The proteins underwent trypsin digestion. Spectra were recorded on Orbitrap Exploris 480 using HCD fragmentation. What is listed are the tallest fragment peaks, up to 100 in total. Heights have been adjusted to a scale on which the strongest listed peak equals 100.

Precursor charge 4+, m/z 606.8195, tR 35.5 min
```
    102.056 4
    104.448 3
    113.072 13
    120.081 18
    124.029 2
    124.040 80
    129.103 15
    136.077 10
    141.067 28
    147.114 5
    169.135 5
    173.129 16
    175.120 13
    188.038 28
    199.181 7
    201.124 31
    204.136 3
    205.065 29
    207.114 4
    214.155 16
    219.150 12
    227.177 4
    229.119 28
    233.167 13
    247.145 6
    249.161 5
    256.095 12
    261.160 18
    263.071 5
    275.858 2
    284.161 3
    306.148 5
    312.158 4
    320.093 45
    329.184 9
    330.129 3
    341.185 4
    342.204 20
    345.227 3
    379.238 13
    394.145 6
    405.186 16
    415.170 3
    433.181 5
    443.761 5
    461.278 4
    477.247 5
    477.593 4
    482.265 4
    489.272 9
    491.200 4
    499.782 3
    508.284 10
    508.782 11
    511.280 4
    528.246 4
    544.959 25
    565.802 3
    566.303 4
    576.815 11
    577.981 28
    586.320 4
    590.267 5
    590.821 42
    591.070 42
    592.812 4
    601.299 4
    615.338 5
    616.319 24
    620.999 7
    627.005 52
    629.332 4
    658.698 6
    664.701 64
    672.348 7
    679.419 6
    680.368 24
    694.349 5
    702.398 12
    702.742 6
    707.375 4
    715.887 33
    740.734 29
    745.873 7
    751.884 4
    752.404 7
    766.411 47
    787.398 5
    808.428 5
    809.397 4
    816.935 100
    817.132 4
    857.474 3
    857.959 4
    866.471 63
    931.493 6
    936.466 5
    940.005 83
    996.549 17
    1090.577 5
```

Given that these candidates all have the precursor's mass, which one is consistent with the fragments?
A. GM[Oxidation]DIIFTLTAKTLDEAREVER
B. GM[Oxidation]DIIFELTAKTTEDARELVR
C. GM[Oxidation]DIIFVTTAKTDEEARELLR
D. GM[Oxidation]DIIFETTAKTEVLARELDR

Select C (GM[Oxidation]DIIFVTTAKTDEEARELLR). b and y ions matched in the spectrum: 12 for A, 12 for B, 24 for C and 12 for D.

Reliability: very high
Interpreted peaks: 175.120 is y1, 379.238 is y6++, 443.761 is y7++, 508.284 is y8++, 565.802 is y9++, 616.319 is y10++, 680.368 is y11++, 715.887 is y12++, 477.593 is y12+++, 766.411 is y13++, 511.280 is y13+++, 816.935 is y14++, 544.959 is y14+++, 866.471 is y15++, 577.981 is y15+++, 940.005 is y16++, 627.005 is y16+++, 996.549 is y17++, 664.701 is y17+++, 702.398 is y18+++, 740.734 is y19+++, 205.065 is b2, 320.093 is b3, 433.181 is b4, 707.375 is y12-NH3++, 808.428 is y14-NH3++, 857.474 is y15-H2O++, 857.959 is y15-NH3++, 931.493 is y16-NH3++, 141.067 is b2-CH4SO, 256.095 is b3-CH4SO, 415.170 is b4-H2O, 482.265 is b5-CH4SO, 528.246 is b5-H2O, 629.332 is b6-CH4SO, 405.186 is a4, 590.821 is precursor-CH4SO++++, 173.129 is int VT-CO, 199.181 is int II-CO, 201.124 is int VT, 219.150 is int FV-CO, 227.177 is int II, 229.119 is int DI, 233.167 is int IF-CO, 247.145 is int FV, 261.160 is int IF, 263.071 is int M[Oxidation]D, 330.129 is int EEA, 342.204 is int DII, 461.278 is int IFVT, 489.272 is int DIIF, 102.056 is E immonium, 120.081 is F immonium, 508.782 is y8++ iso1, 566.303 is y9++ iso1, 591.070 is precursor-CH4SO++++ iso1